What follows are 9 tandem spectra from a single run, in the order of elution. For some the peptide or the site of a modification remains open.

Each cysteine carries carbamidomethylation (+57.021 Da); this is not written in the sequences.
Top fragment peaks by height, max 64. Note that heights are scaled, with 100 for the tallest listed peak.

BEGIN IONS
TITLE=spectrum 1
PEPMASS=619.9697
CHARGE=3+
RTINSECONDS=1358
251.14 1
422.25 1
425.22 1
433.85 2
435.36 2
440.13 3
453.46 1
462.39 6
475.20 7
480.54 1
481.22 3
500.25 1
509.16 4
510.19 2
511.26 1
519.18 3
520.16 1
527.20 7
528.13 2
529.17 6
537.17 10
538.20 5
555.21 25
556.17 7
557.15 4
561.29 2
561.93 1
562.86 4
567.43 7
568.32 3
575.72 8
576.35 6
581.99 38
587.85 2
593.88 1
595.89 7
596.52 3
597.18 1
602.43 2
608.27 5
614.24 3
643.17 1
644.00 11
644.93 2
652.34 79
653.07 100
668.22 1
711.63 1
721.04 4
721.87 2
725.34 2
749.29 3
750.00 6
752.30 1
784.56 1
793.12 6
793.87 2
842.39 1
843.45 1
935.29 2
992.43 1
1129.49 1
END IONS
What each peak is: y(8)++ at 433.85; y(9)++ at 462.39; a(6) at 527.20; b(6)-H2O at 537.17; b(6)-H2O isotope at 538.20; b(6) at 555.21; b(6) isotope at 556.17; y(11)++ at 567.43; y(18)+++ at 581.99; y(12)++ at 595.89; y(13)-NH3++ at 644.00; y(13)++ at 652.34; y(14)++ at 721.04; y(15)++ at 749.29; y(16)++ at 793.12
What it could be:
- DGTSGHP[Oxidation]GPIGPP[Oxidation]GPRGNR (leaning)
- DGTSGHP[Oxidation]GPIGPPGP[Oxidation]RGNR (doubtful)

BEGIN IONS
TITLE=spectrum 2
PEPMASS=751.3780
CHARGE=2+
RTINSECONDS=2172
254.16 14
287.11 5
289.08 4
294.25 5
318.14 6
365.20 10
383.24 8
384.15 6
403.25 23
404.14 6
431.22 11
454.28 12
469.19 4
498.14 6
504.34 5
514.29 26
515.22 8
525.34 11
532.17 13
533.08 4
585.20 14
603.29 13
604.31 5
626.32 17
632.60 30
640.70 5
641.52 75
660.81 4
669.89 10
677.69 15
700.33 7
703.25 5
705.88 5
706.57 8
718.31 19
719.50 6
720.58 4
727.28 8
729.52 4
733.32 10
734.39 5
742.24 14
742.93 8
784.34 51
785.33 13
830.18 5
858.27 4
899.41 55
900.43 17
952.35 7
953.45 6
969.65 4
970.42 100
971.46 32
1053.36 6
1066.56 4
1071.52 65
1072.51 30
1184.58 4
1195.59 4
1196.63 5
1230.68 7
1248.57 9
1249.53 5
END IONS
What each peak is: y(2) at 254.16; b(3) at 318.14; y(3)-H2O at 365.20; y(3) at 383.24; a(4) at 403.25; b(4) at 431.22; y(4) at 454.28; a(5) at 504.34; b(5)-H2O at 514.29; b(5)-H2O isotope at 515.22; y(5) at 525.34; b(5) at 532.17; b(5) isotope at 533.08; b(6)-H2O at 585.20; b(6) at 603.29; b(6) isotope at 604.31; y(6) at 626.32; y(13)++ at 641.52; y(14)++ at 669.89; b(7)-H2O at 700.33; b(7) at 718.31; b(7) isotope at 719.50; y(7) at 727.28; precursor-H2O++ at 742.24; y(8) at 784.34; y(8) isotope at 785.33; y(9) at 899.41; y(9) isotope at 900.43; y(10)-H2O at 952.35; y(10) at 970.42; y(10) isotope at 971.46; y(11) at 1071.52; y(11) isotope at 1072.51; y(12) at 1184.58; b(13)-H2O at 1230.68; b(13) at 1248.57; b(13) isotope at 1249.53
What it could be:
- YGPLTADGTTAAETK[Label:13C(6)] (confident)
Explained intensity: 80%

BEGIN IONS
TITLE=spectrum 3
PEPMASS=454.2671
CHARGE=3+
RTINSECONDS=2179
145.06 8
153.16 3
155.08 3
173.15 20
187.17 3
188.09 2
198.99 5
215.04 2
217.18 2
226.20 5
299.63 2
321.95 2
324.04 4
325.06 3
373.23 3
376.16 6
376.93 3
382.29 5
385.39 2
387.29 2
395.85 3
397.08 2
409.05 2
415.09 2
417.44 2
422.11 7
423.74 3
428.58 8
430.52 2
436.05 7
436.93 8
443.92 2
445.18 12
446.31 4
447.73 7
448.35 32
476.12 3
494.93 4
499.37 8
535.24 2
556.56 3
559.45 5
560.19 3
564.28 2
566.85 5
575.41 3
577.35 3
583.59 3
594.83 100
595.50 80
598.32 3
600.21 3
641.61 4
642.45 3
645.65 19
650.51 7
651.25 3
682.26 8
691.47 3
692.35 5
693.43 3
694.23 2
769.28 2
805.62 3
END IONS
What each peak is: a(2) at 145.06; y(1) at 153.16; b(2) at 173.15; precursor-H2O+++ at 448.35; y(4) at 499.37; y(10)++ at 594.83; y(11)++ at 645.65
What it could be:
- ATAENEFVVLK[Label:13C(6)]K[Label:13C(6)] (confident)
Explained intensity: 39%

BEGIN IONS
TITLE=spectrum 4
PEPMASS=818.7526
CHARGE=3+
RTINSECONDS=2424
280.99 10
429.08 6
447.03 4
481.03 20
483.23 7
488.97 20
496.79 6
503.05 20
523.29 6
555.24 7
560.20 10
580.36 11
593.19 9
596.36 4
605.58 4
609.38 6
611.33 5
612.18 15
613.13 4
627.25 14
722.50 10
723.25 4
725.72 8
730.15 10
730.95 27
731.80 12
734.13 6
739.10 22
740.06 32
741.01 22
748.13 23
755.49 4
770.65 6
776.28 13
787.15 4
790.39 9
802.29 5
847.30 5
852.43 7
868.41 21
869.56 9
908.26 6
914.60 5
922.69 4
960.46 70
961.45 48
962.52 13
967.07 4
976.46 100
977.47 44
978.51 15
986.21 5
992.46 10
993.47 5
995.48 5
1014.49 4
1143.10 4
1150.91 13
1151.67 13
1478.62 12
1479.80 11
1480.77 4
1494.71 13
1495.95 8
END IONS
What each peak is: y(10)++ at 481.03; b(6) at 483.23; y(5) at 523.29; y(6) at 580.36; b(8)-H2O at 609.38; b(8) at 627.25; b(17)-H2O++ at 739.10; b(9) at 740.06; b(17)++ at 748.13; y(8) at 790.39; y(9) at 847.30; y(19)++ at 914.60; y(10) at 960.46; y(10) isotope at 961.45; y(25)++ at 1150.91; b(17) at 1494.71
What it could be:
- GPP[Oxidation]GSAGSP[Oxidation]GKDGLNGLP[Oxidation]GPIGPPGPR (doubtful)

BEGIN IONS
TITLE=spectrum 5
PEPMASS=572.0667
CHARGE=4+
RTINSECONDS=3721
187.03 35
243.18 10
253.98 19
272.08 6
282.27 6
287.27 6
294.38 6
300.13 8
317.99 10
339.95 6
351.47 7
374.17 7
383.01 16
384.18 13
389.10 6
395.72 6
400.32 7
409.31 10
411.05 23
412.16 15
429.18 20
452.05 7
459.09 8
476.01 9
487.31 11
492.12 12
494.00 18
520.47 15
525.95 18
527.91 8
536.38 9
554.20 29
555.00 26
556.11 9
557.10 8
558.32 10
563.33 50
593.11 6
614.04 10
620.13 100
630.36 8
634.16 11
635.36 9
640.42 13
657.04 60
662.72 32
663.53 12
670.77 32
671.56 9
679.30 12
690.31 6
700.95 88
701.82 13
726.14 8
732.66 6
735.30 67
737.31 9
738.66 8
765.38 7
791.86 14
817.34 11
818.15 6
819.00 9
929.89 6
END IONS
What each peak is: b(2) at 187.03; a(3) at 272.08; y(2) at 287.27; b(3) at 300.13; y(3) at 400.32; b(4) at 429.18; y(4) at 563.33; y(15)+++ at 620.13; y(5) at 634.16; y(16)+++ at 662.72; y(11)++ at 670.77; y(12)++ at 735.30; y(13)++ at 791.86; b(7) at 817.34; b(7) isotope at 818.15
What it could be:
- ADLEM[Oxidation]QIESLK[Label:13C(6)]EELAYLK[Label:13C(6)]K[Label:13C(6)] (confident)
Explained intensity: 38%

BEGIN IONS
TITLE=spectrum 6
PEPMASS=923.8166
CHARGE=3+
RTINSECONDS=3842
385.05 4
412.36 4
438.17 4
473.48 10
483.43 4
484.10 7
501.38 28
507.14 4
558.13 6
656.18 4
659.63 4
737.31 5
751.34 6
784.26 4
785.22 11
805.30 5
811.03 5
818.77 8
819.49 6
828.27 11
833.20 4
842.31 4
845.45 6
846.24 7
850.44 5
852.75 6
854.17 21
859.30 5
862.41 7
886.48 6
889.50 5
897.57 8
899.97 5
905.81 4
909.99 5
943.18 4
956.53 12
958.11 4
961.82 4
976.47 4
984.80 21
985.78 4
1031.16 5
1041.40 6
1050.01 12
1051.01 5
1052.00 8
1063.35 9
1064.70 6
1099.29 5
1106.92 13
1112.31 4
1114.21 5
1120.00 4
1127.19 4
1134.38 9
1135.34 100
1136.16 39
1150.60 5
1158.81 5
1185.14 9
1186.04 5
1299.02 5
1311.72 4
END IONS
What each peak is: b(4)-NH3 at 385.05; b(5)-NH3 at 484.10; b(5) at 501.38; b(6) at 558.13; b(8)-NH3 at 785.22; y(14)++ at 818.77; y(23)+++ at 828.27; y(15)++ at 854.17; b(9) at 859.30; y(17)++ at 956.53; y(18)++ at 984.80; b(11) at 1063.35; y(20)++ at 1106.92; b(12) at 1134.38; y(21)++ at 1135.34; y(11) at 1311.72
What it could be:
- DATNVGDEGGFAPNILENK[Label:13C(6)]EALELLK[Label:13C(6)] (fairly confident)
Explained intensity: 48%

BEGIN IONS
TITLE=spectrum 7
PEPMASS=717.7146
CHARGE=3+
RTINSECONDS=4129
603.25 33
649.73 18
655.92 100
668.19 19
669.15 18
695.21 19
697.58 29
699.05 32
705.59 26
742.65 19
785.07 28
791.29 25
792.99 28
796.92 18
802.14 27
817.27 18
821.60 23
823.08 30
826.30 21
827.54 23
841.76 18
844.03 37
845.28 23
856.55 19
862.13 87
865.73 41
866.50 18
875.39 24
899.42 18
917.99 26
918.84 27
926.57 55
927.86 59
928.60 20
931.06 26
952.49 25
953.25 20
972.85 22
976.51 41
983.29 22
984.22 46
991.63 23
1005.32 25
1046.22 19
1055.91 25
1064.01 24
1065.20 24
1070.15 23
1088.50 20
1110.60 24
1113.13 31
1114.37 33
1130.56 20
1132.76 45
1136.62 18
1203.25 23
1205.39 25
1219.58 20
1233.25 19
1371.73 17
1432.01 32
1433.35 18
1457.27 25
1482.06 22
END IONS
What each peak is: y(10)++ at 603.25; y(16)+++ at 655.92; y(11)++ at 668.19; b(12)++ at 705.59; b(14)++ at 826.30; y(14)++ or b(15)++ at 862.13; y(15)++ at 926.57; y(16)++ at 983.29
What it could be:
- ADLEM[Oxidation]QIESLK[Label:13C(6)]EELAYLK[Label:13C(6)] (tentative)

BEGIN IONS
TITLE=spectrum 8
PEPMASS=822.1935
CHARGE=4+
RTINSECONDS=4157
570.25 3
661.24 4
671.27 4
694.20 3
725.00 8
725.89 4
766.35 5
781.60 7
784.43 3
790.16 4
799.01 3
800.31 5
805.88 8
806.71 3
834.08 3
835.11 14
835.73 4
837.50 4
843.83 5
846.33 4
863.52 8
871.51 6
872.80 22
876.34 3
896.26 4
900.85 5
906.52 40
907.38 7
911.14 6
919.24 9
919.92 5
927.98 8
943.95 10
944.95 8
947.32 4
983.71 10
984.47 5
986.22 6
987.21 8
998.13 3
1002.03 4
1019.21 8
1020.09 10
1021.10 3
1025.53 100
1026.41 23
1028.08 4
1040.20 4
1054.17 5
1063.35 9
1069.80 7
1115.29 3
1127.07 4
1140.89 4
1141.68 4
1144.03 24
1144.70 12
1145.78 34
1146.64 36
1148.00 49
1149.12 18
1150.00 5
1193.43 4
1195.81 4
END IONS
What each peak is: b(5) at 570.25; b(6) at 671.27; y(12)++ at 725.00; b(7) at 784.43; y(21)+++ at 835.11; b(8) at 871.51; y(22)+++ at 872.80; y(23)+++ at 906.52; y(15)++ at 919.24; y(24)+++ at 943.95; y(16)++ at 983.71; y(26)+++ at 1025.53; y(27)+++ at 1063.35
What it could be:
- VLDELTLSK[Label:13C(6)]SDLEM[Oxidation]QIESLNEELAYLK[Label:13C(6)]K[Label:13C(6)] (confident)
Explained intensity: 36%

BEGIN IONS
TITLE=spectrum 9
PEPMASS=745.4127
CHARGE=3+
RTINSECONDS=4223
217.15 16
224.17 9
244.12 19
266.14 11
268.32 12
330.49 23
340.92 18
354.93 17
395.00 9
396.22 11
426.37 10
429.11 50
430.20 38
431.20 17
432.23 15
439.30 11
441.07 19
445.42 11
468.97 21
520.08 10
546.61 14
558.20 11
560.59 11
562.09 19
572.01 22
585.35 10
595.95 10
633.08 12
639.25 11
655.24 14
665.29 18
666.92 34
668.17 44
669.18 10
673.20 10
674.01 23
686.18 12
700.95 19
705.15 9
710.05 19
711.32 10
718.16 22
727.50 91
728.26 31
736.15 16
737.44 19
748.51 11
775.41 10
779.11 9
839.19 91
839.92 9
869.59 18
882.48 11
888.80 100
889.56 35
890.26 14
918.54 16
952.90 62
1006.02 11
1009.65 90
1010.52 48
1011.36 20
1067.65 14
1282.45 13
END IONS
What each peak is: b(2) at 217.15; b(5) at 558.20; b(10)++ at 572.01; b(6) at 686.18; y(13)++ at 775.41; y(14)++ at 839.19; y(15)++ at 888.80; y(16)++ at 952.90; y(17)++ at 1009.65
What it could be:
- TDLEVQLETLSEELAYLK[Label:13C(6)]K[Label:13C(6)] (fairly confident)
Explained intensity: 29%

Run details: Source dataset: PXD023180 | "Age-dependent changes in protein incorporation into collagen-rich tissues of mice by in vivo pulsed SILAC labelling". Organism: Mus musculus. Sample details: treatment: pulsed SILAC heavy lysine diet. enzyme=trypsin. Dissociation method: CID. MS2 resolution: low (0.5 m/z tolerance).